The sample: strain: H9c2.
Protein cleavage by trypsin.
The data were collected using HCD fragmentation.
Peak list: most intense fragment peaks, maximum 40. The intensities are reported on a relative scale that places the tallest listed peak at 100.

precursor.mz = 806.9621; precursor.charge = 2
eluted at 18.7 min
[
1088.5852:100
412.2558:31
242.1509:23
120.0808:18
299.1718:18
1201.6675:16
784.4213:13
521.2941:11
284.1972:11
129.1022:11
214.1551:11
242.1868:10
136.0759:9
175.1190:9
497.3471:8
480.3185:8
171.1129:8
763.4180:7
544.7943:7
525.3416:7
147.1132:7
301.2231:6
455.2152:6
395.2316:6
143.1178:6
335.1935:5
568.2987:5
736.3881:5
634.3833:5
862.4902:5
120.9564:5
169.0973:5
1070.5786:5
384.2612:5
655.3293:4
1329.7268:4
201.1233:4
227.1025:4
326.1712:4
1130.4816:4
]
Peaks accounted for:
ion	m/z
y1+	147.1132
y3+	335.1935
y5+	521.2941
y6+	634.3833
y7+	763.4180
y8+	862.4902
y10+	1088.5852
y10++	544.7943
y11+	1201.6675
y12+	1329.7268
b2+	171.1129
b3+	284.1972
b4+	412.2558
b5+	525.3416
y1-H2O+	129.1022
y10-H2O+	1070.5786
b4-NH3+	395.2316
a2+	143.1178
a4+	384.2612
a5+	497.3471
internal IS	201.1233
internal IQ-CO	214.1551
internal PE	227.1025
internal IQ	242.1509
internal GIQ	299.1718
internal PEV	326.1712
internal PEVE	455.2152
internal PEVEI	568.2987
internal PEVEIS	655.3293
Suggested sequence: LGIQLPEVEISVSTK
Match confidence: 0.99
Alternatives: nothing close
Formula: C72H125N17O24; Precursor mass error: +0.8 ppm; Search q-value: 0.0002